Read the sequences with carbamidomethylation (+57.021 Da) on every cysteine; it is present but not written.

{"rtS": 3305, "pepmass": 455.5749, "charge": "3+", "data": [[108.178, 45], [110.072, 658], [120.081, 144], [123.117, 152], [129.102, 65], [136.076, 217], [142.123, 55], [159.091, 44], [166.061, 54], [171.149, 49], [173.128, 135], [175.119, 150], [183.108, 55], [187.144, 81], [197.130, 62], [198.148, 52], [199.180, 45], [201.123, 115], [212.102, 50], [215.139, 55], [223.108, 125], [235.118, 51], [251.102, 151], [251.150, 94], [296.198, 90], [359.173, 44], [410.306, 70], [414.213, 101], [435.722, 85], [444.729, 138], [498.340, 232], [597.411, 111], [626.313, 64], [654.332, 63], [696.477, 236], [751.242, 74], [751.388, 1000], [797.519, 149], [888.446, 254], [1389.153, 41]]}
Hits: {"LSYIHPNAFFR": "firm"}
Modifications: none | Chemical formula: C66H93N17O15 | Monoisotopic mass: 1363.7037 Da | Precursor mass error: -0.6 ppm | Bonds covered: 6 of 10 | Observed mass: 1363.703 Da | Residues whose order the peaks leave open: Y3-I4, N7-F10
Ions assigned:
y1+	175.119
y5+	654.332
y6+	751.388
y7+	888.446
y7++	444.729
y10++	626.313
b2+	201.123
a2+	173.128
int PN	212.102
int SY-CO	223.108
int HP	235.118
int SY	251.102
int IH	251.150
int YIH	414.213
Imm-H	110.072
Imm-F	120.081
Imm-Y	136.076

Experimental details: The study's record names Mus musculus and Rattus norvegicus. Sample conditions: genotype: T178B knockdown (shRNA); treatment: affinity purification with anti-PTPRS; method: Q Exactive HF-X, HCD top25. Enzymatic digestion was performed using trypsin.